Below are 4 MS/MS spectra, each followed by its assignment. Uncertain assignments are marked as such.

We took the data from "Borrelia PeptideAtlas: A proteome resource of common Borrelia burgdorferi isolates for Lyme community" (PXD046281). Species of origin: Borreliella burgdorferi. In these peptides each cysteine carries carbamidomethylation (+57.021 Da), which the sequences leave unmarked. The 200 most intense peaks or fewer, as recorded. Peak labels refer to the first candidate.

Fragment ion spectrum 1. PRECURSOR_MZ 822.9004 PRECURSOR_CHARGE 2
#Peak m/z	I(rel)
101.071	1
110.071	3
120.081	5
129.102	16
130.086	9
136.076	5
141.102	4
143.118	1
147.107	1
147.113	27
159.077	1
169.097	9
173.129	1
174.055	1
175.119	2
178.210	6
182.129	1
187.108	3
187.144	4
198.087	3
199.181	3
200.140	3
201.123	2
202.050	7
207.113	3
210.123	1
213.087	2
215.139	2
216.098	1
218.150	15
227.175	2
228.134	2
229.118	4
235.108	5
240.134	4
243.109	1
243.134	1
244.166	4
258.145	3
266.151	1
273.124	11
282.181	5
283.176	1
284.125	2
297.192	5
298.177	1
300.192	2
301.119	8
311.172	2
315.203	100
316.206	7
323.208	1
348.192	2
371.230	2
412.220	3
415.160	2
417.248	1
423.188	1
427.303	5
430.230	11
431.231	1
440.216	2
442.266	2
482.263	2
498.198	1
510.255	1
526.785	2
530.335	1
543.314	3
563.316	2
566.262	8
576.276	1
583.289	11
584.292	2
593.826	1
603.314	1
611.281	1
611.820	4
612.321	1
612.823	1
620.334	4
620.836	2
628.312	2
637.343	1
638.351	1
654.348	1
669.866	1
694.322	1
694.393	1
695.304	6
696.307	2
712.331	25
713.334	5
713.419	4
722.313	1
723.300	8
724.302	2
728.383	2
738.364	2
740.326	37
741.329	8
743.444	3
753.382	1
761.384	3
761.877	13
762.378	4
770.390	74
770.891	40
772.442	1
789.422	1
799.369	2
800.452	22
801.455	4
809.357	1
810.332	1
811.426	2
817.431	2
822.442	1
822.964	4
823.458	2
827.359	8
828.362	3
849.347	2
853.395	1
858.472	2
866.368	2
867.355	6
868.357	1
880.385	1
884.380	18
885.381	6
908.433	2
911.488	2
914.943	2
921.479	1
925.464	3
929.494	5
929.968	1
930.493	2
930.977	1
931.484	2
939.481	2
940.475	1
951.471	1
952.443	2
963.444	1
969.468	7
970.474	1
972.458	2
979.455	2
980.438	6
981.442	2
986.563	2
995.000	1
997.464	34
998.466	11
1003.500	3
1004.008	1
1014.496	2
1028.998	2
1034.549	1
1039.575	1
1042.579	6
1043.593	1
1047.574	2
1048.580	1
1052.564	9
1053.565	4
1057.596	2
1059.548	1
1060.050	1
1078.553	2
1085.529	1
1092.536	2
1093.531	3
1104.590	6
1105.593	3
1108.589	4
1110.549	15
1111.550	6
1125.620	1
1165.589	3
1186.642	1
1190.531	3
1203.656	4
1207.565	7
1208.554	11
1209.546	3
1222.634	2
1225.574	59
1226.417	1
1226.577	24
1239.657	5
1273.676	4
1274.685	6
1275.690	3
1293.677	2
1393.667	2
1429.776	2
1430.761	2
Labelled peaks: 1225.57 b10; 147.11 y1; 712.33 y5; 1226.58 b10 iso1; 129.10 y1-H2O; 218.15 y2; 583.29 y4; 1208.55 b10-NH3; 130.09 y1-NH3; 566.26 y4-NH3; 1207.57 b10-H2O; 695.30 y5-NH3; 136.08 imm. Y; 713.33 y5 iso1; 200.14 y2-H2O; 1209.55 b10-NH3 iso1; 584.29 y4 iso1; 201.12 y2-NH3; 696.31 y5-NH3 iso1; 694.32 y5-H2O; 101.07 imm. Q
Possible sequences:
  KLTSEQM(+15.99)VEYW(+15.99)AK (0.99)
Precursor mass error: -0.2 ppm
Precursor neutral mass: 1643.786 Da

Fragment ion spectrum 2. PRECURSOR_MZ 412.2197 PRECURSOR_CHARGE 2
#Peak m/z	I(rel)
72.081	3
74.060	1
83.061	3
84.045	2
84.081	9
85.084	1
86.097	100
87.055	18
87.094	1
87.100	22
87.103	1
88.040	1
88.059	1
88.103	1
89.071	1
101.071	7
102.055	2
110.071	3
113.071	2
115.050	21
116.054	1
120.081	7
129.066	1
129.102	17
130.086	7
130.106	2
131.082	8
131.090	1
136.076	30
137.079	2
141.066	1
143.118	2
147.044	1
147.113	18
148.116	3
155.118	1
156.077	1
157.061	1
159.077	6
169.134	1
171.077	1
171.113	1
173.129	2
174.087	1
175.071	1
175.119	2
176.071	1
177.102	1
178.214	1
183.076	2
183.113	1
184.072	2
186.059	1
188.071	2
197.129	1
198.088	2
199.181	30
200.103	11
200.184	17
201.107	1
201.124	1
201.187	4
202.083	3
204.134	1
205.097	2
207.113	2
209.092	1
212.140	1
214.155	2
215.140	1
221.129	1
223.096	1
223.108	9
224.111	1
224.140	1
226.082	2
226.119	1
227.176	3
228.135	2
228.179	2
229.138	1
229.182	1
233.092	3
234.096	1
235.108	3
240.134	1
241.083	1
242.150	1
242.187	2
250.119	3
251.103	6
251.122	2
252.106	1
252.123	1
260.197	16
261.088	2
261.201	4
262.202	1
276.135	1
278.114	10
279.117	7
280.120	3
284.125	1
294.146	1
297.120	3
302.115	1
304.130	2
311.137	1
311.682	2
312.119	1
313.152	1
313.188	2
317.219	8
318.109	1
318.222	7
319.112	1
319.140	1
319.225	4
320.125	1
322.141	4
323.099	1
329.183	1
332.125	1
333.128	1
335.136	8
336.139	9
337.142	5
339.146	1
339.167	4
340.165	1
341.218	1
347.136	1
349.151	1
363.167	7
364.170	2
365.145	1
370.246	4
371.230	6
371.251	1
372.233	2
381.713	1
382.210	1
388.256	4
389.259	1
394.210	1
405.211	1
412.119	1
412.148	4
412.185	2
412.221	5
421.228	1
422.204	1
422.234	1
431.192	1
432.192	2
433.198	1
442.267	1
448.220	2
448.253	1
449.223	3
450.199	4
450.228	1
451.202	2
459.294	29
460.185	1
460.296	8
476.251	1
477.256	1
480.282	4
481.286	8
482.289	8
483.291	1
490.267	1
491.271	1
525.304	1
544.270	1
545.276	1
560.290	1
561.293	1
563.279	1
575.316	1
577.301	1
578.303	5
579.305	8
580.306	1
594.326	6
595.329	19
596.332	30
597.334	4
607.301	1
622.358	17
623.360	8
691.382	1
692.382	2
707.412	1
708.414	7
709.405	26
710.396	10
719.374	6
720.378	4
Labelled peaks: 86.10 imm. L/I; 136.08 imm. Y; 459.29 y4; 87.10 imm. L/I iso1; 147.11 y1; 622.36 y5; 129.10 y1-H2O; 260.20 y2; 84.08 imm. K-NH3; 623.36 y5 iso1; 460.30 y4 iso1; 363.17 internal YAQ; 101.07 imm. Q; 130.09 y1-NH3; 371.23 y3-NH3; 450.20 internal SYAQ; 388.26 y3; 370.25 y3-H2O; 261.20 y2 iso1; 322.14 internal SYA; 148.12 y1 iso1; 137.08 imm. Y iso1; 313.19 internal AQI; 311.68 y5++; 130.11 y1-H2O iso1; 304.13 internal SYA-H2O; 84.05 imm. Q-NH3; 364.17 internal YAQ iso1; 692.38 y6-H2O iso1; 242.19 y2-H2O; 372.23 y3-NH3 iso1; 183.08 b2-H2O; 451.20 internal SYAQ iso1; 389.26 y3 iso1; 691.38 y6-H2O; 476.25 internal YAQI; 85.08 imm. K-NH3 iso1; 131.09 y1-NH3 iso1; 442.27 y4-NH3; 371.25 y3-H2O iso1; 262.20 y2 iso2
Possible sequences:
  (+42.01)-ASYAQIK as its M+1 isotope (0.90)
Precursor neutral mass: 822.425 Da (M+1 peak)

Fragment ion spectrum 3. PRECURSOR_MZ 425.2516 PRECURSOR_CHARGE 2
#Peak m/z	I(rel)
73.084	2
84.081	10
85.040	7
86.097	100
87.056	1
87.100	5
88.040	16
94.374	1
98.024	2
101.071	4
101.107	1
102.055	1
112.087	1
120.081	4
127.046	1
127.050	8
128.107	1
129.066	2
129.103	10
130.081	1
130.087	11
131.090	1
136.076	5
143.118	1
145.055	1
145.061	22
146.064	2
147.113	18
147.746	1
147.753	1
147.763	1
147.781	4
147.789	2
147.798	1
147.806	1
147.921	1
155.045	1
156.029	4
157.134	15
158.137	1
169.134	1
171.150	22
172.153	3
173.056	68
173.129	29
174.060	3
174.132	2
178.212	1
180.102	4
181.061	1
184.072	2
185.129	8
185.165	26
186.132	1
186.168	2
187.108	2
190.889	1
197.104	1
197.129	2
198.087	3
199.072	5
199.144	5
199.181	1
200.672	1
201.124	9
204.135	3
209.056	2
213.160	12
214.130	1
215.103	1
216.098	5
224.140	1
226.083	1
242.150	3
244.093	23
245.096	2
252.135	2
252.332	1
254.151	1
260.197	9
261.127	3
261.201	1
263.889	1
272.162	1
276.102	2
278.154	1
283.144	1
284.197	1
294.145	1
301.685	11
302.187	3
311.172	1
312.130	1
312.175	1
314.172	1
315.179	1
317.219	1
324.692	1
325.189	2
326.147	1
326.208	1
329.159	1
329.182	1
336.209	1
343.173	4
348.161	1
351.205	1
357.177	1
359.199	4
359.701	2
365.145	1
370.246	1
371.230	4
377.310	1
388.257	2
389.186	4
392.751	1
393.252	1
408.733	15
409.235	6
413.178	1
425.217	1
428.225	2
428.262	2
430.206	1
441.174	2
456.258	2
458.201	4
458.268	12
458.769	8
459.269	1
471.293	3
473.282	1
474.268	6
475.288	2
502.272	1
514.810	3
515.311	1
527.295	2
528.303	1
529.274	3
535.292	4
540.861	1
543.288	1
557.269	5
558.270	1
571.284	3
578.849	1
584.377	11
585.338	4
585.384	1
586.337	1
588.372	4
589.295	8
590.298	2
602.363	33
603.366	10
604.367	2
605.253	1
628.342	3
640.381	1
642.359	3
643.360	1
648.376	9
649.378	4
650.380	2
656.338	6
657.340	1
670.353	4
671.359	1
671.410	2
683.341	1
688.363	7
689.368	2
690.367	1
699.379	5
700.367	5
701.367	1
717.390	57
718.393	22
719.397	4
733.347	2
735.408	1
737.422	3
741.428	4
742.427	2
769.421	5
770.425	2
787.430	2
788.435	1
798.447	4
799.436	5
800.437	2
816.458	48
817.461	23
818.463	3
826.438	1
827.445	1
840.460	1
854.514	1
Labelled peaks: 86.10 imm. L/I; 173.13 a2; 584.38 y5-CH4SO; 84.08 imm. K-NH3; 648.38 y5; 260.20 y2; 201.12 b2; 700.37 b6-NH3; 87.10 imm. L/I iso1; 535.29 y4; 359.20 b6++; 389.19 internal LM(+15.99)Q; 371.23 y3-NH3; 101.07 imm. Q; 649.38 y5 iso1; 471.29 y4-CH4SO; 174.13 a2 iso1; 388.26 y3; 325.19 y5++ iso1; 650.38 y5 iso2; 359.70 b6++ iso1; 701.37 b6-NH3 iso1; 392.75 p-CH4SO++; 502.27 internal LLM(+15.99)Q; 261.20 y2 iso1; 585.38 y5-CH4SO iso1; 393.25 p-CH4SO++ iso1; 370.25 y3-H2O; 324.69 y5++; 101.11 imm. K
Possible sequences:
  SLLM(+15.99)QKI as its M+1 isotope (0.99)
Precursor neutral mass: 848.489 Da (M+1 peak)

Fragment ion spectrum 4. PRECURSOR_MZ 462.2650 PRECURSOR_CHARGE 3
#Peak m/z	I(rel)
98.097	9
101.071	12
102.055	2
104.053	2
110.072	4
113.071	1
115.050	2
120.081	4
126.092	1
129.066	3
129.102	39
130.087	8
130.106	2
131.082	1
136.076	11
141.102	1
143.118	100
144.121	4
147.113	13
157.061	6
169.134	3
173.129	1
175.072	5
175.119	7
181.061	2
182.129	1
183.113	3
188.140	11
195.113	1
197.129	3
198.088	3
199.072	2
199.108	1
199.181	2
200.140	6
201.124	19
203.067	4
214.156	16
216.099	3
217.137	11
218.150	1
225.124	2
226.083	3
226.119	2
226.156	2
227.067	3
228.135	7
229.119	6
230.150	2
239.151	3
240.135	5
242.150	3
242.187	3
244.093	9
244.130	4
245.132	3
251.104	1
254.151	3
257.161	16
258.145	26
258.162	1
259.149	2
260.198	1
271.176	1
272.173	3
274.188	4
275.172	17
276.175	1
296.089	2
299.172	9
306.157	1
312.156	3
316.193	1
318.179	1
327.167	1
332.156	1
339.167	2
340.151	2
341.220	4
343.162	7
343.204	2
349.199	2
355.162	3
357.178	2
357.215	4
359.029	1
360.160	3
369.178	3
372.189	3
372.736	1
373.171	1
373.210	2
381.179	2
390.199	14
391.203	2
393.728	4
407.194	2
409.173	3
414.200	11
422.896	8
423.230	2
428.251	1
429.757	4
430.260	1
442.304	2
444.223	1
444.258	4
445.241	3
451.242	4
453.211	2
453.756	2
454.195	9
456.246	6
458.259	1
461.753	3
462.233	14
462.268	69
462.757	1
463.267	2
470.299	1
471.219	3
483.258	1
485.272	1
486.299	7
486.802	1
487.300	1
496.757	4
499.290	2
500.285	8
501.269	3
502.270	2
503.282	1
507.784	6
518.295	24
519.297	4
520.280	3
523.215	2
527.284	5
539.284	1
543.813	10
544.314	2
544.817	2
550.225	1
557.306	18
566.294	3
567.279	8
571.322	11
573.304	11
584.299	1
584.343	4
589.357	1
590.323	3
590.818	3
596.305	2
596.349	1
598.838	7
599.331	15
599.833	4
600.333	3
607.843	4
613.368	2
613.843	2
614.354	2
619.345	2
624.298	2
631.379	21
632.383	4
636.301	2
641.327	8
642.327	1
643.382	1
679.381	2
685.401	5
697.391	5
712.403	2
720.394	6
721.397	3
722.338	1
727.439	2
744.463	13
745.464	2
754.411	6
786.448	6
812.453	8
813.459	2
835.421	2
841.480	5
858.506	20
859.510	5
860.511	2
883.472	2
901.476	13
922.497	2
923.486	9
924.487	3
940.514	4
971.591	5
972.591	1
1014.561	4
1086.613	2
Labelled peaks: 129.10 y1-H2O; 518.30 y4; 631.38 y5; 858.51 y7; 390.20 y3; 147.11 y1; 744.46 y6; 101.07 imm. Q; 500.29 y4-H2O; 130.09 y1-NH3; 841.48 y7-NH3; 859.51 y7 iso1; 429.76 y7++; 244.13 y2-NH3; 519.30 y4 iso1; 632.38 y5 iso1; 372.19 y3-H2O; 501.27 y4-NH3; 614.35 y5-NH3; 745.46 y6 iso1; 502.27 y4-NH3 iso1; 613.37 y5-H2O; 130.11 y1-H2O iso1; 102.06 imm. E; 860.51 y7 iso2; 619.35 b10++; 727.44 y6-NH3; 391.20 y3 iso1; 430.26 y7++ iso1; 373.17 y3-NH3; 372.74 y6++; 316.19 y5++; 485.27 y8-H2O++; 503.28 y4-NH3 iso2; 131.08 y2++
Possible sequences:
  (+42.01)-ILQENILKENK as its M+1 isotope (0.70)
  (+42.01)-ILQ(+0.98)ENILKENK (0.30)
Precursor neutral mass: 1383.773 Da (M+1 peak)